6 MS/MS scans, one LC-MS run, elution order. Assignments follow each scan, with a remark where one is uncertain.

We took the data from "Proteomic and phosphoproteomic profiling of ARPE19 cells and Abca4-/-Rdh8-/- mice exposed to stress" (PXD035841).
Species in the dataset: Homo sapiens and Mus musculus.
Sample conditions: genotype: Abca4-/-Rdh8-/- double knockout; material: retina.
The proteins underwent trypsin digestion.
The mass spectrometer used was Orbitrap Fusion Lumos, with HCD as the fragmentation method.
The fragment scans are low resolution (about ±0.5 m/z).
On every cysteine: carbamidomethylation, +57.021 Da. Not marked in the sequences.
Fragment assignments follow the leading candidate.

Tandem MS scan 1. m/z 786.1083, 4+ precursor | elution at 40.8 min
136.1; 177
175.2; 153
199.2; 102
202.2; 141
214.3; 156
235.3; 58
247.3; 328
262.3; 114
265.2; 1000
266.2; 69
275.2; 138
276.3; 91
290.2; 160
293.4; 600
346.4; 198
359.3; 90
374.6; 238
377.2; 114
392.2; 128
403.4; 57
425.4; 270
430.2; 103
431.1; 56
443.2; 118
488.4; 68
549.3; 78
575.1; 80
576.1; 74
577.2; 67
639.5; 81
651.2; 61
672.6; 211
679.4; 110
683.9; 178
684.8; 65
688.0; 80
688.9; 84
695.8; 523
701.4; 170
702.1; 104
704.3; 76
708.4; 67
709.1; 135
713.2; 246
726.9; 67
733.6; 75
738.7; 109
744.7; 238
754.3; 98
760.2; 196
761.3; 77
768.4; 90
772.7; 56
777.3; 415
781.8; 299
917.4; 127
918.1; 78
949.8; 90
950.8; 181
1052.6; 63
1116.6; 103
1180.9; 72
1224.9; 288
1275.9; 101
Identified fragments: [(265.2, "a2+"), (293.4, "b2+"), (695.8, "y11++ or y17-H2O+++"), (1224.9, "y20++"), (425.4, "y3+"), (950.8, "y24+++"), (136.1, "imm(Y)"), (175.2, "y1+"), (275.2, "b2-H2O+"), (392.2, "b3+"), (702.1, "y17+++"), (1116.6, "y18++"), (754.3, "b13++"), (639.5, "y10++"), (488.4, "b4-H2O+")]
Top candidate: EYVNSTSEESHDEDEIRPVQQ[Deamidated]QDLHR [35%]; EYVNSTSEESHDEDEIRPVQ[Deamidated]QQDLHR [30%]; EYVNSTSEESHDEDEIRPVQQQ[Deamidated]DLHR [25%]
Too few site-determining ions to place the modification firmly.

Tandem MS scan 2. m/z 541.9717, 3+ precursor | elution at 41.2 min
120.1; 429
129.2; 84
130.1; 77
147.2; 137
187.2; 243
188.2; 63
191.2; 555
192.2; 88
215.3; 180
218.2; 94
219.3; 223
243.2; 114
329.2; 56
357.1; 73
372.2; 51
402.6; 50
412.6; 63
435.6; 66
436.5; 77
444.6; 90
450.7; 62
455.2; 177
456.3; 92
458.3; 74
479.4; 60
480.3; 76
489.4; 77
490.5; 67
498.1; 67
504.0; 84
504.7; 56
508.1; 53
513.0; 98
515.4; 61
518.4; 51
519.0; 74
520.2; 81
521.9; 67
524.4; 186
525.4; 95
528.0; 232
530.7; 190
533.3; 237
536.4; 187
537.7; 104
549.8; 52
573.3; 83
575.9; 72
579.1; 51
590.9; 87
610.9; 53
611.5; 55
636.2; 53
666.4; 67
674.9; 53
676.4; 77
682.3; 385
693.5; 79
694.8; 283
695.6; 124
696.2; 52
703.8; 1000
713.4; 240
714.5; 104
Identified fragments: [(703.8, "y13++ or b13++"), (191.2, "a2+"), (120.1, "imm(F)"), (713.4, "y7+"), (219.3, "b2+"), (536.4, "precursor-H2O+++"), (147.2, "y1+"), (714.5, "y7+ isotope"), (218.2, "y2+"), (444.6, "y4+ or y12-H2O+++"), (590.9, "b11++"), (129.2, "y1-H2O+"), (458.3, "b5-NH3+"), (515.4, "y5+"), (610.9, "y11++")]
Top candidate: AFGQAK[Carbamyl]HQPTAIIAK [80%]; another sequence or form [20%]

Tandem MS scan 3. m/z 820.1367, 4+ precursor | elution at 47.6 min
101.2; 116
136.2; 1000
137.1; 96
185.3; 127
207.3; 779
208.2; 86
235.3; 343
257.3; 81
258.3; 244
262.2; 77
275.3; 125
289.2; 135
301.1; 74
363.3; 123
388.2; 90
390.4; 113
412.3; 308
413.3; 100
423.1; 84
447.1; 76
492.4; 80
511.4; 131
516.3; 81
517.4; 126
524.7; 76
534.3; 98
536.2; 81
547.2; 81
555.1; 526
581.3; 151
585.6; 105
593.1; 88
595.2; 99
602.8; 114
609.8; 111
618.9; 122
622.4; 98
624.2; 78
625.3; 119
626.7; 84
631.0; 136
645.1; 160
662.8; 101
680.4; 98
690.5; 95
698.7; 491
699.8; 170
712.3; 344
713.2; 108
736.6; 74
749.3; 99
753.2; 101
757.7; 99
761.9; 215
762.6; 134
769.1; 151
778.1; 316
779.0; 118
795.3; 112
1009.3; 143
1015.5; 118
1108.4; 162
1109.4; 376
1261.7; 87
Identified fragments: [(136.2, "imm(Y)"), (207.3, "a2+"), (555.1, "y10++"), (712.3, "b13++"), (235.3, "b2+"), (778.1, "y14++"), (412.3, "y3+"), (761.9, "b14++"), (1009.3, "y18++"), (631.0, "b12++"), (511.4, "y4+"), (275.3, "y2+"), (363.3, "b3+"), (618.9, "y11++ or y17+++"), (413.3, "y3+ isotope"), (680.4, "b6+"), (257.3, "y2-H2O+"), (492.4, "b4+")]
Top candidate: AYQETSGHLESGYVISGTCQPSEGNLVHQK at M+1 [90%]

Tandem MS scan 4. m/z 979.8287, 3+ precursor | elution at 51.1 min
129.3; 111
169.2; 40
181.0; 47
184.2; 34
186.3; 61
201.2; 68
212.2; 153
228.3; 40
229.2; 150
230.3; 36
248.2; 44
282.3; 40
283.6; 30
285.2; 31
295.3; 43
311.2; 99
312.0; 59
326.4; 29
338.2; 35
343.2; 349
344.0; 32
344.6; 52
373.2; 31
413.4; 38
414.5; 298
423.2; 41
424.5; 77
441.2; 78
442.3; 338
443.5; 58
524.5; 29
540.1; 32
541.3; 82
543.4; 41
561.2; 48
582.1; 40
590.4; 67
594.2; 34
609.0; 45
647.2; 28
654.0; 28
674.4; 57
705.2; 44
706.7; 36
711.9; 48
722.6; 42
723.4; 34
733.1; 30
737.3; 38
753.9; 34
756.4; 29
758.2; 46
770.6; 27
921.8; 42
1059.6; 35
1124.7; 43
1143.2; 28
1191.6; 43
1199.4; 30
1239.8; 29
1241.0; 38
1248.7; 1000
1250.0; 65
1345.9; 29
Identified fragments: [(343.2, "b3+"), (442.3, "b4+"), (212.2, "b2-NH3+"), (229.2, "b2+"), (129.3, "y1-H2O+"), (201.2, "a2+"), (590.4, "y5+"), (443.5, "b4+ isotope"), (711.9, "b13++"), (758.2, "y13++"), (248.2, "y2+")]
Top candidate: MPNVPNTQPAIMKPTEEHPAYTQITK at M+1 [35%]; MPNVPN[Deamidated]TQPAIMKPTEEHPAYTQITK [25%]; MPNVPNTQ[Deamidated]PAIMKPTEEHPAYTQITK [10%]; another sequence or form [30%]

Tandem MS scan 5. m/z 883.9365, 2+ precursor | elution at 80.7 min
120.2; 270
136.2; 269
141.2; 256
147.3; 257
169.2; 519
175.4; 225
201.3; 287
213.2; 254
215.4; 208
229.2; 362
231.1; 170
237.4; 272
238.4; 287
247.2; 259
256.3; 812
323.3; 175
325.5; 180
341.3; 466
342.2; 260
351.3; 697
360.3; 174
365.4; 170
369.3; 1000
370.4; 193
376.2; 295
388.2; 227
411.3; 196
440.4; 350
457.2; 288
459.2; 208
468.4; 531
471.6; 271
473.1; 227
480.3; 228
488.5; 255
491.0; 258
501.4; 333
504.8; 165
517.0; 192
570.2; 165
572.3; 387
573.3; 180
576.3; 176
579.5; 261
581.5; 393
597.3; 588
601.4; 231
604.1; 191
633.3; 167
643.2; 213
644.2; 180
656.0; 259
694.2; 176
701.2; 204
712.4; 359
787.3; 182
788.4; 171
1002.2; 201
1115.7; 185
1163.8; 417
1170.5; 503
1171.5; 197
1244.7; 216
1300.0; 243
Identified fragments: [(369.3, "b4+"), (256.3, "b3+"), (351.3, "b4-H2O+"), (597.3, "b6+"), (468.4, "b5+"), (169.2, "b2+"), (1170.5, "y10+"), (341.3, "a4+"), (581.5, "y5+"), (712.4, "y6+"), (440.4, "a5+"), (238.4, "b3-H2O+"), (201.3, "y2-NH3+"), (120.2, "imm(F)"), (579.5, "b6-H2O+"), (147.3, "y1+"), (141.2, "a2+"), (480.3, "y4+"), (1171.5, "y10+ isotope"), (370.4, "b4+ isotope"), (694.2, "b7+ or y6-H2O+"), (365.4, "y3+")]
Top candidate: PASLVEPDFVMTDFAK [99%]

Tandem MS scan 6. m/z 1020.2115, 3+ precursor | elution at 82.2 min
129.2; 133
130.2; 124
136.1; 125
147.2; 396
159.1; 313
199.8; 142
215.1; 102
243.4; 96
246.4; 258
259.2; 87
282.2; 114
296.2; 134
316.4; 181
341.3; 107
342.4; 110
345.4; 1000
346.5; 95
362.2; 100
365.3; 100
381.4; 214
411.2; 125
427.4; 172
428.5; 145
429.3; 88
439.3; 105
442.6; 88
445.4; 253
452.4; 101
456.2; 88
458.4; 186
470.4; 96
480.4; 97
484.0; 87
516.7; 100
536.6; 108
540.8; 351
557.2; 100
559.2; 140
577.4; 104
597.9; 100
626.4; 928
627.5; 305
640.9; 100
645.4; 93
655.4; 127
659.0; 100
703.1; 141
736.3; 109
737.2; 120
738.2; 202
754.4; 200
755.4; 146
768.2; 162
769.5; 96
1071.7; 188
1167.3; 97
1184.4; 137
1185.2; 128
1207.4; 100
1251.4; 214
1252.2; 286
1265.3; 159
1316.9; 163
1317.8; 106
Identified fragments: [(345.4, "y3+"), (626.4, "y6+"), (147.2, "y1+"), (159.1, "imm(W)"), (627.5, "y6+ isotope"), (246.4, "y2+"), (754.4, "y7+"), (1071.7, "y10+"), (458.4, "y4+"), (427.4, "b4+"), (1316.9, "b12+"), (1265.3, "b22++"), (129.2, "y1-H2O+"), (655.4, "b6+"), (136.1, "imm(Y)"), (536.6, "y10++"), (1317.8, "b12+ isotope"), (577.4, "b11++"), (659.0, "b12++")]
Top candidate: KAQVIDLQAEGYWEELLDTTQPAIVVK at M+1 [90%]